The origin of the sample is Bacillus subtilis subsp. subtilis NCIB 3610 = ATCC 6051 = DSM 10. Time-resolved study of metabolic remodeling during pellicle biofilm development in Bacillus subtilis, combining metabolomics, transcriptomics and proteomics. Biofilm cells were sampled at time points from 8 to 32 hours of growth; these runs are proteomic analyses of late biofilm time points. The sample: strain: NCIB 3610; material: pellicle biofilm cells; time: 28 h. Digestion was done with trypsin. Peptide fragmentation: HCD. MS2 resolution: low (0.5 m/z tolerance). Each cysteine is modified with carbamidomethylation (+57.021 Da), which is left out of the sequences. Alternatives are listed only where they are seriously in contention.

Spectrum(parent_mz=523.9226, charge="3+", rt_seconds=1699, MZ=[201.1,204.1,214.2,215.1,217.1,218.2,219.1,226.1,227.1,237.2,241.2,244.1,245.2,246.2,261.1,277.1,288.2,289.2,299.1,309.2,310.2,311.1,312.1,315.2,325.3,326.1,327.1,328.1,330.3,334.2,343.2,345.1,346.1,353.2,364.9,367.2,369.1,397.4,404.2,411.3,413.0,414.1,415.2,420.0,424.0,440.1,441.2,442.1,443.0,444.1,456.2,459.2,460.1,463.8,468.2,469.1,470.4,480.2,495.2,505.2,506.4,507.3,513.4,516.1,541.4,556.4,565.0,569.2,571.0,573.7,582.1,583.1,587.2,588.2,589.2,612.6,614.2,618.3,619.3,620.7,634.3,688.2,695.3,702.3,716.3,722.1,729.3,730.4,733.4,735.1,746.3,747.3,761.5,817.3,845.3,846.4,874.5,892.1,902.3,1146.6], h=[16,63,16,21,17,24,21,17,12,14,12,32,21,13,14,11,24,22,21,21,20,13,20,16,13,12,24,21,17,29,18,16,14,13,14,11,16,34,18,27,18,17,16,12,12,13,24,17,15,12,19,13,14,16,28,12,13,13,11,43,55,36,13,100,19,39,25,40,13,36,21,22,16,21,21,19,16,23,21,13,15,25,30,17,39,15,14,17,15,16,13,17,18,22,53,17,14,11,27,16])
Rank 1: SDGHANLEQITDAAK - 99%
PTMs: none
Monoisotopic mass: 1568.7431 Da
Protein match: UDP-glucose 6-dehydrogenase YwqF (ywqF, P96718)
Residues: 90-104
Taxon: Bacillus subtilis
Observed mass: 1568.746 Da
Residues whose order the peaks leave open: S1-H4, N6-L7, A14-K15
Fragment assignments:
505.2  y5+
695.3  b7+
468.2  b5+
218.2  y2+
618.3  y6+
289.2  y3+
404.2  y4+
413.0  b8++
587.2  y11++
201.1  y2-NH3+
746.3  y7+
469.1  b5+ 13C